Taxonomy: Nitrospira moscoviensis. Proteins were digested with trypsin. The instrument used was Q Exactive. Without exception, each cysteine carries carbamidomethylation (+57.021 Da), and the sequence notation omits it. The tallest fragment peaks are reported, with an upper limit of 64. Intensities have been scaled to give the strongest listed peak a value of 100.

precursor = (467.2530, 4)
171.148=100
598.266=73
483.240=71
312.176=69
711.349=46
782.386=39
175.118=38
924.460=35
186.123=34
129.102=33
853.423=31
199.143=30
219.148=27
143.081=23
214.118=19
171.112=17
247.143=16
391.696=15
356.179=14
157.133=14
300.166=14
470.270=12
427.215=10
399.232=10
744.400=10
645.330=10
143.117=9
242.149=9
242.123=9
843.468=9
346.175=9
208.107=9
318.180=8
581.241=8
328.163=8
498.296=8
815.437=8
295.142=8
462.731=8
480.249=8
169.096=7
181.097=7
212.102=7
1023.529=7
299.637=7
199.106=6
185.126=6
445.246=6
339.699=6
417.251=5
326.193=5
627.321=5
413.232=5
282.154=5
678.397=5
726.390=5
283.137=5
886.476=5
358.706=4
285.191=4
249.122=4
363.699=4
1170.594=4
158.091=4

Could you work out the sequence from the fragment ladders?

Charge 4+ and m/z 467.2530 put the neutral mass of the precursor at 1864.983 Da.

Beginning at water plus a proton (19.018), read the y ions from the C-terminus:
y1 175.118: +156.100 = R
y2 312.176: +137.058 = H
y4 483.240: +171.064 = a gap that fits G + N (order open)
y5 598.266: +115.026 = possibly D
y6 711.349: +113.083 = L/I
y7 782.386: +71.037 = A
y8 853.423: +71.037 = A
y9 924.460: +71.037 = A
y10 1023.529: +99.069 = V
y11 1170.594: +147.065 = F
Between the last y ion and the whole peptide (MH+): 695.40 = a gap, left open

b ladder (N-terminus first), start = proton (1.007):
b2 199.143: +198.136 = possibly V + V
b ion 498.296: +299.153 = a gap that fits L/I + W (order open)
b ion 843.468: +345.172 = a gap, left open

Joining the ladders at b 498.296 and y 1170.594: 198.11 = a gap that fits P + T (order open)

What the steps support is [gap 198.136][gap 299.153][gap 198.11]FVAAAL[gap 115.026][gap 171.064]HR; they leave the rest open. L is written for L/I.

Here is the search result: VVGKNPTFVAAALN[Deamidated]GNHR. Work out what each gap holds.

VV accounts for the 198.136 gap (calc. 198.137).
GKN accounts for the 299.153 gap (calc. 299.159).
PT accounts for the 198.11 gap (calc. 198.100).
N[Deamidated] accounts for the 115.026 gap (calc. 115.027).
GN accounts for the 171.064 gap (calc. 171.064).
Its calculated mass is 1864.991 Da, and the precursor gives 1864.983.

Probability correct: 0.99
Peak labels: 175.118 -> y(1), 312.176 -> y(2), 483.240 -> y(4), 242.123 -> y(4)²⁺, 598.266 -> y(5), 299.637 -> y(5)²⁺, 711.349 -> y(6), 356.179 -> y(6)²⁺, 782.386 -> y(7), 391.696 -> y(7)²⁺, 853.423 -> y(8), 427.215 -> y(8)²⁺, 924.460 -> y(9), 462.731 -> y(9)²⁺, 1023.529 -> y(10), 1170.594 -> y(11), 199.143 -> b(2), 498.296 -> b(5), 843.468 -> b(8), 158.091 -> y(1)-NH3, 581.241 -> y(5)-NH3, 627.321 -> y(12)-H2O²⁺, 339.699 -> b(7)-H2O²⁺, 413.232 -> b(8)-H2O²⁺, 171.148 -> a(2), 143.081 -> internal AA, 143.117 -> internal VA-CO, 157.133 -> internal AL-CO, 171.112 -> internal VA, 181.097 -> internal PT-H2O, 185.126 -> internal AL, 186.123 -> internal GK, 199.106 -> internal PT, 212.102 -> internal NP, 214.118 -> internal AAA, 219.148 -> internal FV-CO, 242.149 -> internal VAA, 247.143 -> internal FV, 249.122 -> internal TF, 285.191 -> internal VGK, 300.166 -> internal GKN, 318.180 -> internal FVA, 328.163 -> internal PTF-H2O, 346.175 -> internal PTF, 399.232 -> internal VGKN